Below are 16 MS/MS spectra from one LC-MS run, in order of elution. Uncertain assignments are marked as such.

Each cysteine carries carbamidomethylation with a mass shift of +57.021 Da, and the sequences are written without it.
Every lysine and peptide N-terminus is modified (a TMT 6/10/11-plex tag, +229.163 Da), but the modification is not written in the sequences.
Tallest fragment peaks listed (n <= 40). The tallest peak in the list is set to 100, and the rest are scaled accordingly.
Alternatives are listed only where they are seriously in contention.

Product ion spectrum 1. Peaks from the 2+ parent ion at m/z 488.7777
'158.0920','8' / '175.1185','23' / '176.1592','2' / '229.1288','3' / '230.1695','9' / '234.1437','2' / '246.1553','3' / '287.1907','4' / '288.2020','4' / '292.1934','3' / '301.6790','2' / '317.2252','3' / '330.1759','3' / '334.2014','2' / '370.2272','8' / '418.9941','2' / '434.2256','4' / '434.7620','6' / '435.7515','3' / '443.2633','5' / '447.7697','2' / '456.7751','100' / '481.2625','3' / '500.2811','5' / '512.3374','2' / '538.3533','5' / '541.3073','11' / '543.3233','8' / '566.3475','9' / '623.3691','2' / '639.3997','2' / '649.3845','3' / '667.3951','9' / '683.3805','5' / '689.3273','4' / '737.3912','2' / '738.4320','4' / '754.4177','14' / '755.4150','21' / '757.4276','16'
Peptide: GM[+15.9949]PVTAR
Reliability: leaning
Ion assignments:
158.0920 → y1-17
175.1185 → y1
229.1288 → y2-17
230.1695 → whole tag
246.1553 → y2
287.1907 → b1
330.1759 → y3-17
370.2272 → b2-64
434.2256 → b2
456.7751 → precursor-64^2+
543.3233 → y5
566.3475 → b4-64
667.3951 → b5-64
738.4320 → b6-64

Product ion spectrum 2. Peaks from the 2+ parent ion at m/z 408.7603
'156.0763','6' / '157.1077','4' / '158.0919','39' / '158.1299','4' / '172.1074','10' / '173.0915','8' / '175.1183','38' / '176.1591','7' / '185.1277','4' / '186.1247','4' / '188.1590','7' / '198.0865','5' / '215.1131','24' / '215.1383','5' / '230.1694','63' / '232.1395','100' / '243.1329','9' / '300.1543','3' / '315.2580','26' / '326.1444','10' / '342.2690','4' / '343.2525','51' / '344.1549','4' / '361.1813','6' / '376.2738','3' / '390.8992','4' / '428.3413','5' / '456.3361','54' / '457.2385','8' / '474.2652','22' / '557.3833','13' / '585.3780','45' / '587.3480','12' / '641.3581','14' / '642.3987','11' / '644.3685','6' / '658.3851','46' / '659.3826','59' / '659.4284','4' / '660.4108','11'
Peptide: no reliable match

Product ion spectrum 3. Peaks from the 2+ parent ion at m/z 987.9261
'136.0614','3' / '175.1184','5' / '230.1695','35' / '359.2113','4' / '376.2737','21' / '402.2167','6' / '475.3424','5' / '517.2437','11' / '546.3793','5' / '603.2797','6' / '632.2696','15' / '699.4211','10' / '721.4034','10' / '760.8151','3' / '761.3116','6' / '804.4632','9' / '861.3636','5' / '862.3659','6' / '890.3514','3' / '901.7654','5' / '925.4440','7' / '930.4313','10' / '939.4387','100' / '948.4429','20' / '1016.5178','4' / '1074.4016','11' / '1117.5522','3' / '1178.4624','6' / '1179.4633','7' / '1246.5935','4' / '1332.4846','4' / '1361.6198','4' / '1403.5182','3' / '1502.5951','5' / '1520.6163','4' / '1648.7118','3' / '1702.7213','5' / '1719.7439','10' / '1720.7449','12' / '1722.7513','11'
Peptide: no confident match

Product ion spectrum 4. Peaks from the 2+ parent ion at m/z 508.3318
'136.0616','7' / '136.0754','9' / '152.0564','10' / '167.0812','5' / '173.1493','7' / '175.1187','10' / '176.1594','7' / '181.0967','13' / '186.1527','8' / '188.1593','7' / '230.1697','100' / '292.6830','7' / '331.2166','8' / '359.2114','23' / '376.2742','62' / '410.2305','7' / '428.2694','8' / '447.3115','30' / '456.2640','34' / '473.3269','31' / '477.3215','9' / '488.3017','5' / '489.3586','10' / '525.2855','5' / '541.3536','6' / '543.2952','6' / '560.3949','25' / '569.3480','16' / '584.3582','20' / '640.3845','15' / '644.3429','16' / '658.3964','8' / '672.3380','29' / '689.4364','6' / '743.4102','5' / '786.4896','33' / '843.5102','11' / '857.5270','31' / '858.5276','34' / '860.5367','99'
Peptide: unassigned

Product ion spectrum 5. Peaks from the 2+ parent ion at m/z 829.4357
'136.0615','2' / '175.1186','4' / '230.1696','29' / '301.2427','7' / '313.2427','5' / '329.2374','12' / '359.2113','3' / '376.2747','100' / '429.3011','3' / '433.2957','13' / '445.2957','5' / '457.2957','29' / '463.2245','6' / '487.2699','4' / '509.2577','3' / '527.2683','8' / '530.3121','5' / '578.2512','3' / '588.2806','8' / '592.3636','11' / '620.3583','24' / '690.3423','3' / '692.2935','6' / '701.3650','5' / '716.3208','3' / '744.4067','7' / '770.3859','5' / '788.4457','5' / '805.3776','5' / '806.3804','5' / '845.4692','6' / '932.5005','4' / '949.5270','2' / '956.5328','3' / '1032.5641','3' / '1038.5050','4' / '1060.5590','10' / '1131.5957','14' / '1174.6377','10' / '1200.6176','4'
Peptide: no confident match

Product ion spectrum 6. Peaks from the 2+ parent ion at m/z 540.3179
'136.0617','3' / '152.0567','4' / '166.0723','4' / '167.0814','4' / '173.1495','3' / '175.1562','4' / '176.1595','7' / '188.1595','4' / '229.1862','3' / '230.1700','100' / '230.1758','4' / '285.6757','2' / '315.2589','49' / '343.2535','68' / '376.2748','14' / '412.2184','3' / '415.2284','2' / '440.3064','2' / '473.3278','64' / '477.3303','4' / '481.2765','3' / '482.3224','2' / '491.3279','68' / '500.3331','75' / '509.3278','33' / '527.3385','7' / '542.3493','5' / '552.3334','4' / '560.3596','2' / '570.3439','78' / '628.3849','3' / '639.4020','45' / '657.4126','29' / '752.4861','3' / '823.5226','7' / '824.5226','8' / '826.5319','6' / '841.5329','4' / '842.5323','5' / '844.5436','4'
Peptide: unassigned

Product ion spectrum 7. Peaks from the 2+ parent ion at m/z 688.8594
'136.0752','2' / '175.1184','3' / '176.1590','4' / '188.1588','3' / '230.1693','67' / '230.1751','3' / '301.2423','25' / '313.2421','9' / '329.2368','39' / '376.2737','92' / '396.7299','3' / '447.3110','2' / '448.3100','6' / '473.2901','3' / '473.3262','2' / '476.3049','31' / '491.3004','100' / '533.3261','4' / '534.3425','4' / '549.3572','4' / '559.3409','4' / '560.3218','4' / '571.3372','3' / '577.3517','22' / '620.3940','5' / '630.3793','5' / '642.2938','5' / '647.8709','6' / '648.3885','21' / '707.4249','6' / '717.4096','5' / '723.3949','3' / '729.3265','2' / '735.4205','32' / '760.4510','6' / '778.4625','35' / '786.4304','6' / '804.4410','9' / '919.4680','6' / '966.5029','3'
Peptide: unidentified

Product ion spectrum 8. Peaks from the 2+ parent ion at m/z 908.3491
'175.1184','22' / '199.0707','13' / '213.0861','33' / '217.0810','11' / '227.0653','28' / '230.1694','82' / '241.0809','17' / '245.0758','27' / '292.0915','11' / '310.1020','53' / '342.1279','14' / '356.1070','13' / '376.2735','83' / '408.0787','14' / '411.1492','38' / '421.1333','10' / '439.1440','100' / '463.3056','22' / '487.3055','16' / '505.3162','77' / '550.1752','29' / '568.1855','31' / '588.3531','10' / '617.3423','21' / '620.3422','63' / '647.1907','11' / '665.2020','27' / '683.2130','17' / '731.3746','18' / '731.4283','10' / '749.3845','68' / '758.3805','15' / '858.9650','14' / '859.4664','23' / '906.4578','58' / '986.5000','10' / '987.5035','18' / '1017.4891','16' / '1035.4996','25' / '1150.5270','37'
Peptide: no peptide assigned

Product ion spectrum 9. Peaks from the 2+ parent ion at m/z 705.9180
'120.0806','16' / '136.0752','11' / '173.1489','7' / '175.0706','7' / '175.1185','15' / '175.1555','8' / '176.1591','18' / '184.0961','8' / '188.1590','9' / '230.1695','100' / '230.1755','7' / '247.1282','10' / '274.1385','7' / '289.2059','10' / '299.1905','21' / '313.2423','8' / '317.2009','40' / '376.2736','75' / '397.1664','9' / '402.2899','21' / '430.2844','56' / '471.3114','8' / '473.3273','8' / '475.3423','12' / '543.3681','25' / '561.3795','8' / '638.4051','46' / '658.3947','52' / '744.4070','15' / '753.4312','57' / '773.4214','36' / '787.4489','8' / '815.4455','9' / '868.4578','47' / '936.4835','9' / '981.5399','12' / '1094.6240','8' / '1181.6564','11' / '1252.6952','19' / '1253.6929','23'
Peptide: not identified

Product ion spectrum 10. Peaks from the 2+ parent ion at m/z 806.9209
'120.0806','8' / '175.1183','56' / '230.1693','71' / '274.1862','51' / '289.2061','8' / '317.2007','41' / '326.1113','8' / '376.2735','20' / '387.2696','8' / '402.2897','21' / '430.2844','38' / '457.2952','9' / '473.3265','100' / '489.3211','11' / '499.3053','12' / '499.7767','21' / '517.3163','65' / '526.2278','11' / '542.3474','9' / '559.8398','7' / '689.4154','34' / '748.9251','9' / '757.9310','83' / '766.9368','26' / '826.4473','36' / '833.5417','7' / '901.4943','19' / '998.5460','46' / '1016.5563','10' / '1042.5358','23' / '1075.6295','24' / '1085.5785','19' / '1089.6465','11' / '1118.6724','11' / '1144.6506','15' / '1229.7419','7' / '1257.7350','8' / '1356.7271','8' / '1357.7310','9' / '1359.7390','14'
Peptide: no peptide assigned

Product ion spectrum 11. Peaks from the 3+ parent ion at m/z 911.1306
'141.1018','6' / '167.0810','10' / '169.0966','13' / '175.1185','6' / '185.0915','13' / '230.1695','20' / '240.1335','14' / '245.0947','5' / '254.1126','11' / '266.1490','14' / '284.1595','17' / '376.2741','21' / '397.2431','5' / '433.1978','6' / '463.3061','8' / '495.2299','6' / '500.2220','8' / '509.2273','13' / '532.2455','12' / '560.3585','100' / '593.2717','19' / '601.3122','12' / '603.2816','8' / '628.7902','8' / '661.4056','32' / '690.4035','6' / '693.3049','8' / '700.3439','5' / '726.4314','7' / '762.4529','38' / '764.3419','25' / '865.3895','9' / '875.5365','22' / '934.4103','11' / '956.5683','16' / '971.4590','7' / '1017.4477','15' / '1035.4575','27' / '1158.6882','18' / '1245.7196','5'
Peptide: no confident match

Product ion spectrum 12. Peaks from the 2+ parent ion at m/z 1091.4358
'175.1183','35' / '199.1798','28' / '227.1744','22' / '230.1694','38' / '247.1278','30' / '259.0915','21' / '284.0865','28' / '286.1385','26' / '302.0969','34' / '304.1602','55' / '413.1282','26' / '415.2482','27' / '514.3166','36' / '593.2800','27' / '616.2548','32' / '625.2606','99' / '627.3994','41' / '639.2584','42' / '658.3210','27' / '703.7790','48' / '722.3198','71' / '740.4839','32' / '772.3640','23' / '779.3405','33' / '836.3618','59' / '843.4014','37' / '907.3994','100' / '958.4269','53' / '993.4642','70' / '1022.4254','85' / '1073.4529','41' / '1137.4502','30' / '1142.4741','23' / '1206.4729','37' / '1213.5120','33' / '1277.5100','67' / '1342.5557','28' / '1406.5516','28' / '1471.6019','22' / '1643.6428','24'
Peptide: not identified

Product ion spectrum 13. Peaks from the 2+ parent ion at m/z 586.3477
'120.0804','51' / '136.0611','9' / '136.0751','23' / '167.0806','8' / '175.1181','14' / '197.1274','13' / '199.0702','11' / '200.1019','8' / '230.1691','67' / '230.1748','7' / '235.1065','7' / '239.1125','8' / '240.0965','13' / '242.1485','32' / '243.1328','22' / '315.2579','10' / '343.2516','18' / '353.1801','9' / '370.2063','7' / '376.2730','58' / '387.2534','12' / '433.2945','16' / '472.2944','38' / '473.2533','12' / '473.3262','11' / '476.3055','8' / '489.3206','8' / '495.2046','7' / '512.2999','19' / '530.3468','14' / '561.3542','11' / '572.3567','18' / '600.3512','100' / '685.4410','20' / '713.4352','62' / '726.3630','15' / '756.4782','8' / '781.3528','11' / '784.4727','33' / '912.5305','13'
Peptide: IEQIAQQL
Reliability: fairly confident
Ion assignments:
230.1691 → whole tag
242.1485 → y2-18
243.1328 → y2-17
315.2579 → a1
343.2516 → b1
370.2063 → y3-18
472.2944 → b2
572.3567 → a3
600.3512 → b3
685.4410 → a4
713.4352 → b4
756.4782 → a5
784.4727 → b5
912.5305 → b6

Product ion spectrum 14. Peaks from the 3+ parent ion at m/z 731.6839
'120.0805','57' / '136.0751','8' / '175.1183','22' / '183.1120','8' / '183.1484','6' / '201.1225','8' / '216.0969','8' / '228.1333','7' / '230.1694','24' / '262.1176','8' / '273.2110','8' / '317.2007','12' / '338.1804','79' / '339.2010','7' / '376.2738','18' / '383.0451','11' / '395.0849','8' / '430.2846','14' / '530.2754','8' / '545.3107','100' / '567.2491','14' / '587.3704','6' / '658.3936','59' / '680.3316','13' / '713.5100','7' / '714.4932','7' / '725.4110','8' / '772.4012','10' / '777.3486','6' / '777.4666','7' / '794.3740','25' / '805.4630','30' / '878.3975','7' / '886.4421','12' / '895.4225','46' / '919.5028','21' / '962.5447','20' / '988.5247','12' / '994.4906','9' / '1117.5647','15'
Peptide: not identified

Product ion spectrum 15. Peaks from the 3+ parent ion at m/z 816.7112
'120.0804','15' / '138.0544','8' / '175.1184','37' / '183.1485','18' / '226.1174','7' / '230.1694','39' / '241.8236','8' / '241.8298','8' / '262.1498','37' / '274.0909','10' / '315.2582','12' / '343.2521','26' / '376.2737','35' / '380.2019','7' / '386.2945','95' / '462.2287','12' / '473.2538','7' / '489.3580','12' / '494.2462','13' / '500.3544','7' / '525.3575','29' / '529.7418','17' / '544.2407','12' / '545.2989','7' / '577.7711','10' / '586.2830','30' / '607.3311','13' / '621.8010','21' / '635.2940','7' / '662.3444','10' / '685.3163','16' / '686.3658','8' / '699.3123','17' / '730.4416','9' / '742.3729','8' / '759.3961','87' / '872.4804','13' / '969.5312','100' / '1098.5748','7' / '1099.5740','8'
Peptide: unassigned

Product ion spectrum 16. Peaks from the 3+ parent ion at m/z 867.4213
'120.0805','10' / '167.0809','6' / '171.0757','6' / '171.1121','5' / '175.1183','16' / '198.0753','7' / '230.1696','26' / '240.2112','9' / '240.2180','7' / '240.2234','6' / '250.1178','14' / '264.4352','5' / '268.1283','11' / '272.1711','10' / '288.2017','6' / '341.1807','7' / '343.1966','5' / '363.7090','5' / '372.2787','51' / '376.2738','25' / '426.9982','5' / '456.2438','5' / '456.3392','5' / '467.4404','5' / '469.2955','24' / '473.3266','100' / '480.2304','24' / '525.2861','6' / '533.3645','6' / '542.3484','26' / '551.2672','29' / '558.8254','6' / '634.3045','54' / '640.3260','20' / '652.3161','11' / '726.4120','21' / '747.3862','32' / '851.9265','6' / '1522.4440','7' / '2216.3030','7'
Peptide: unknown

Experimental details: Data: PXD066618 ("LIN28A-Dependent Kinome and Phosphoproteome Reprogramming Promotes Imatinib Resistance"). The sample was prepared from Homo sapiens. The study compares the proteome and phosphoproteome of the K562 chronic myeloid leukemia cell line with an imatinib-resistant derivative (ImR), cultured with or without imatinib, to find mediators of tyrosine kinase inhibitor resistance. Further TMT plexes compare ImR cells with LIN28A shRNA knockdown against scrambled control, and K562 cells overexpressing LIN28A against empty vector. Each run is a high-pH fraction of one multiplexed TMT-11plex pool, so conditions are mixed within each run. Proteolysis: trypsin. Acquisition details: instrument Q Exactive Plus, fragmentation HCD.